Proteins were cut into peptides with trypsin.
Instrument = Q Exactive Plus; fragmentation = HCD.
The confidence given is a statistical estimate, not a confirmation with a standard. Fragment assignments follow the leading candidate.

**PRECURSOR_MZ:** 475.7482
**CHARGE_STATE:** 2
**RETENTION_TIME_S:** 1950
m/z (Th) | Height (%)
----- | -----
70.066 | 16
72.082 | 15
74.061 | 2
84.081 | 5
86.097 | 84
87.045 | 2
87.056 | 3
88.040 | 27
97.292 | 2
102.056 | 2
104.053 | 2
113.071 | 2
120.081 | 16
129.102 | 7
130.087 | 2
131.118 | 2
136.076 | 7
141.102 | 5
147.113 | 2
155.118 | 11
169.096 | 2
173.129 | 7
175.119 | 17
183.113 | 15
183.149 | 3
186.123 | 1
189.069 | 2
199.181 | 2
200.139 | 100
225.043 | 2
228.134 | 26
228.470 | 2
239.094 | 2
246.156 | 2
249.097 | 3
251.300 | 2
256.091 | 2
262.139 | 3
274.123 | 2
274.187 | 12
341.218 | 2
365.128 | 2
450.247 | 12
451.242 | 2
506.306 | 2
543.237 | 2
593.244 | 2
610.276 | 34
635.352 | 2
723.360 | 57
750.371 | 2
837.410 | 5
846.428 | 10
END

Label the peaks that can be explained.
{"175.119": "y1", "246.156": "y2", "450.247": "y4", "610.276": "y5", "723.360": "y6", "228.134": "b2", "341.218": "b3", "593.244": "y5-NH3", "87.056": "a1", "200.139": "a2", "274.123": "int(IC[Carbamidomethyl])", "365.128": "int(C[Carbamidomethyl]GF)", "86.097": "immonium L/I", "120.081": "immonium F"}

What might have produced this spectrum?
NIIC[Carbamidomethyl]GFAR, probability 0.99